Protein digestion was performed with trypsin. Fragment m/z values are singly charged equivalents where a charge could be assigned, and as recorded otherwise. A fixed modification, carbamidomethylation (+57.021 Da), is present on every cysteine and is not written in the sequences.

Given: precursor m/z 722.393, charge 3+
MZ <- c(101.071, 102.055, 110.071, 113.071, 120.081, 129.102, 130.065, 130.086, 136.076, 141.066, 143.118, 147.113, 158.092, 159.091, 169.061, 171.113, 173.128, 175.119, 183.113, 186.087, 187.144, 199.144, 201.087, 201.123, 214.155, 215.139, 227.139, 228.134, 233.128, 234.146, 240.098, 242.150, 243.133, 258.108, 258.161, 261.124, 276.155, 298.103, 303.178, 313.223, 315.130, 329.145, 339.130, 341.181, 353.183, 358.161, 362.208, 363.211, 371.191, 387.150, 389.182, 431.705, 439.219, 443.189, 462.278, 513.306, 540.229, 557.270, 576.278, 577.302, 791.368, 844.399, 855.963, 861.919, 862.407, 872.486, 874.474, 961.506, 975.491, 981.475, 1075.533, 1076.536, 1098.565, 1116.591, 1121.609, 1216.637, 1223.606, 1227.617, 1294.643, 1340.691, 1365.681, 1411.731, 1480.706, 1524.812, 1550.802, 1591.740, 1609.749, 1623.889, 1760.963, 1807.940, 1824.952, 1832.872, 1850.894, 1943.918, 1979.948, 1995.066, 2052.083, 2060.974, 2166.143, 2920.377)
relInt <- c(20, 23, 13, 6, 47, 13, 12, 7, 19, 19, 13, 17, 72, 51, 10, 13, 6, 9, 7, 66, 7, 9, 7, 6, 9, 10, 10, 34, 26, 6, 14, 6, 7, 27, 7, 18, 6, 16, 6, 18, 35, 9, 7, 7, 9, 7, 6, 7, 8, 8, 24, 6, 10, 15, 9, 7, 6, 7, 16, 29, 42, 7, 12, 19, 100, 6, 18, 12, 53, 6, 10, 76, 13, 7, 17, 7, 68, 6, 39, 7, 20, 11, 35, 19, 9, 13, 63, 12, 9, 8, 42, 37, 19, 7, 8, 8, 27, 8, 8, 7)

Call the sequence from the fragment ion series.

For the precursor at m/z 722.393 in charge state 3+, the neutral mass is 2164.157 Da.

y series from the C-terminal end, starting value H2O + H+ (19.018):
y1 147.113: +128.095 = K
y2 234.146: +87.033 = S
y? 577.302: +343.156 = residues left unassigned
y? 874.474: +297.172 = residues left unassigned
y? 961.506: +87.032 = S
y? 1098.565: +137.059 = H
y? 1227.617: +129.052 = E
y? 1340.691: +113.074 = L/I
y? 1411.731: +71.040 = A
y? 1524.812: +113.081 = L/I
y? 1623.889: +99.077 = V
y? 1824.952: +201.063 = a gap that may be N + S (this step gives no order)
y? 1995.066: +170.114 = a gap that may be A + V, or G + L/I (this step gives no order)
y? 2052.083: +57.017 = G
Taking the last y ion from MH+ leaves 113.08 = L/I

The b ions, taken from the N-terminus, build up from a proton (1.007):
b2 171.113: +170.106 = a gap that may be A + V, or G + L/I (this step gives no order)
b3 228.134: +57.021 = G

Joining the ladders at b 228.134 and y 1824.952: 113.09 = L/I

Partial sequence: LGGL(201.063 Da)VLALEHS(297.172 Da)(343.156 Da)SK. I and L are not distinguished.

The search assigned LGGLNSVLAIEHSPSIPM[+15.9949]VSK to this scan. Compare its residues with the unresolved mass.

201.063 = NS (calculated 201.075)
297.172 = PSI (calculated 297.169)
343.156 = PM[+15.9949]V (calculated 343.157)
The whole peptide comes to 2164.156 Da, against 2164.157 measured.

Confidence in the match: almost certain
Matched peaks: 102.06 = E immonium | 110.07 = H immonium | 129.10 = y1-H2O | 130.09 = y1-NH3 | 143.12 = a2 | 147.11 = y1 | 171.11 = b2 | 228.13 = b3 | 234.15 = y2 | 513.31 = y5-CH4SO | 577.30 = y5 | 855.96 = y16²⁺ | 874.47 = y8 | 961.51 = y9 | 1098.57 = y10 | 1227.62 = y11 | 1340.69 = y12 | 1411.73 = y13 | 1524.81 = y14 | 1623.89 = y15 | 1760.96 = y17-CH4SO | 1807.94 = y17-NH3 | 1824.95 = y17 | 1995.07 = y19 | 2052.08 = y20